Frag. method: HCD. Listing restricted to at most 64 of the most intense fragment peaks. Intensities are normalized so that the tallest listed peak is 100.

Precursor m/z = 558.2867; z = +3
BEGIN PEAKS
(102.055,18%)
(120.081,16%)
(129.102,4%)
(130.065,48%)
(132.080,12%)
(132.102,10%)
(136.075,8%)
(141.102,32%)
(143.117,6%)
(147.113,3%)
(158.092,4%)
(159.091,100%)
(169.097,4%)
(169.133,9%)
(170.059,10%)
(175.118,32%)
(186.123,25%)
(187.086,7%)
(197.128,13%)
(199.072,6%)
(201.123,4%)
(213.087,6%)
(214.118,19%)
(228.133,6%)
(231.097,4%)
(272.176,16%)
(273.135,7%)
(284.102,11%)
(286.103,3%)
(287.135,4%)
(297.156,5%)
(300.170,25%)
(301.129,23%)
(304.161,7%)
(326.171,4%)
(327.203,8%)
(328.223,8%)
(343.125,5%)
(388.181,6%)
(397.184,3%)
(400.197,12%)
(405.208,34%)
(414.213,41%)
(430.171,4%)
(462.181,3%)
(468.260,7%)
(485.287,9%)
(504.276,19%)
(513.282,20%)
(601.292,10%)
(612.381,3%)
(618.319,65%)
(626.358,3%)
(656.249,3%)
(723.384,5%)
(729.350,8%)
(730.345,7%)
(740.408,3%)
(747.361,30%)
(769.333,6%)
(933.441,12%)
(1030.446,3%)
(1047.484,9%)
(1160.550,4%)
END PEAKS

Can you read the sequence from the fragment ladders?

Charge 3+ and m/z 558.2867 put the neutral mass of the precursor at 1671.838 Da.

y series read C-terminus first; origin at water plus a proton (19.018):
y1 175.118: +156.100 = R
y2 304.161: +129.043 = E
y3 405.208: +101.047 = T
y4 504.276: +99.068 = V
y5 618.319: +114.043 = N
y6 747.361: +129.042 = E
y7 933.441: +186.080 = W
y8 1047.484: +114.043 = N
From the final y ion to the full peptide (MH+): 625.36 = residues left unassigned

The b-ion series, read from the N-terminus, with a start of 1.007 (one proton):
b2 300.170: +299.163 = tentatively L/I + W, order unknown
b3 414.213: +114.043 = N
b4 513.282: +99.069 = V
b5 626.358: +113.076 = L/I
b6 740.408: +114.050 = N

Together the steps give [299.163]NVLNWENVTER, with each open stretch written as its mass. Read L as L or I.

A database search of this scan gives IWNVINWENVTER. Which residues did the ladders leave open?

299.163 Da is IW, whose residues add up to 299.163.
Peptide mass: 1671.837 Da (calculated).

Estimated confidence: confident
Labelled peaks: 102.06 -> E immonium; 158.09 -> y1-NH3; 159.09 -> W immonium; 175.12 -> y1; 186.12 -> internal NV-CO; 201.12 -> internal VT; 213.09 -> internal TE-H2O; 214.12 -> internal NV; 228.13 -> internal IN; 231.10 -> internal TE; 272.18 -> a2; 273.14 -> internal WN-CO; 287.14 -> y2-NH3; 300.17 -> b2; 301.13 -> internal WN; 304.16 -> y2; 327.20 -> internal NVI; 388.18 -> y3-NH3; 397.18 -> b3-NH3; 400.20 -> internal WNV; 405.21 -> y3; 414.21 -> b3; 430.17 -> internal NWE; 485.29 -> a4; 504.28 -> y4; 513.28 -> b4; 601.29 -> y5-NH3; 618.32 -> y5; 626.36 -> b5; 723.38 -> b6-NH3; 729.35 -> y6-H2O; 740.41 -> b6; 747.36 -> y6; 933.44 -> y7; 1047.48 -> y8